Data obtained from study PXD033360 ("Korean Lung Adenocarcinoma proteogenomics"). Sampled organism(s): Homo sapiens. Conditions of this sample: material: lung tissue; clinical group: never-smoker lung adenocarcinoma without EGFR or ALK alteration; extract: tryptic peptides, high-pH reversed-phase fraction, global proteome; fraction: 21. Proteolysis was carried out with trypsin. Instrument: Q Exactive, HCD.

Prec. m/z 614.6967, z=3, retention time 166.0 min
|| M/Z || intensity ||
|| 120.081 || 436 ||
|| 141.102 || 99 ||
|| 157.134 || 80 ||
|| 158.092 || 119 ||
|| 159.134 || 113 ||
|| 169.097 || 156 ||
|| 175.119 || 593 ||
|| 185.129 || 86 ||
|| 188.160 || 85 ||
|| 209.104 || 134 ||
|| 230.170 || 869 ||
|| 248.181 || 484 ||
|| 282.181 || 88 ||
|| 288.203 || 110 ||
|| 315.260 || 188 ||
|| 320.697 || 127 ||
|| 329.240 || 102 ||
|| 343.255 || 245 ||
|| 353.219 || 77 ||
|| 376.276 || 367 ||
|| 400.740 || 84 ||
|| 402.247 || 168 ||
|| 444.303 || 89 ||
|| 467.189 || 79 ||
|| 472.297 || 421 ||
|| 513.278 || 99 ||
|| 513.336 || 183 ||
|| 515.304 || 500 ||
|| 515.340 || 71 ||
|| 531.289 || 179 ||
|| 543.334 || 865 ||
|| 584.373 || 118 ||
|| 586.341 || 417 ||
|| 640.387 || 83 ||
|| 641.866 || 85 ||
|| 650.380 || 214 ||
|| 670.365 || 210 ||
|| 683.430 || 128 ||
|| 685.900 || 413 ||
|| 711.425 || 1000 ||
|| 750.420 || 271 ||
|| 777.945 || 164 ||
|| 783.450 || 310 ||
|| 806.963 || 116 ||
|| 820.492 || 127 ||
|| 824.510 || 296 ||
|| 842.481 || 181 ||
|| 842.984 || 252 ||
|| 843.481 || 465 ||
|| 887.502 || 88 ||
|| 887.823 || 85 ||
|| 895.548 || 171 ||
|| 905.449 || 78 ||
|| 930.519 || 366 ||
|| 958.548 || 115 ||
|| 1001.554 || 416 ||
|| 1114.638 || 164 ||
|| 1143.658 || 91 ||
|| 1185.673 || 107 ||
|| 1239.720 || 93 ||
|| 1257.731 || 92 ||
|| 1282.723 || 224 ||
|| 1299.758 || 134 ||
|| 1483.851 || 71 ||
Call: (tmt)-IEAPALAFLRENLR (prob. 99%)
PTMs: a TMT 6/10/11-plex tag on the N-terminus | Formula: C81[13C]4H141N22[15N]O22 | Theoretical neutral mass: 1841.0726 Da | Share of listed intensity explained: 68% | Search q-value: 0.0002 | From protein: Volume-regulated anion channel subunit LRRC8A (LRRC8A, Q8IWT6) | Species: Homo sapiens | Residues whose order the peaks leave open: L9-R10
Fragment annotation:
- b(5), 711.425
- cleaved tag, 230.170
- b(3), 543.334
- y(1), 175.119
- imm. F, 120.081
- b(2), 472.297
- y(8)-NH3, 1001.554
- y(12)²⁺, 685.900
- y(7)-NH3, 930.519
- y(6)-NH3, 783.450
- b(6), 824.510
- y(13)²⁺, 750.420
- b(1), 343.255
- y(11)-NH3, 1282.723
- y(11)²⁺, 650.380
- y(5)-NH3, 670.365
- a(1), 315.260
- y(4), 531.289
- b(7), 895.548
- y(3), 402.247
- b(12)²⁺, 777.945
- y(9)-NH3, 1114.638
- int. AP, 169.097
- y(11), 1299.758
- a(5), 683.430
- y(1)-NH3, 158.092
- y(2), 288.203
- y(10)-NH3, 1185.673
- y(4)-H2O, 513.278
- int. AP-CO, 141.102
- a(2), 444.303
- int. PAL, 282.181
- int. AL, 185.129
- y(11)-NH3²⁺, 641.866
- y(6)²⁺, 400.740
- b(4), 640.387
- int. AL-CO, 157.134
- int. APAL, 353.219
- a(3), 515.340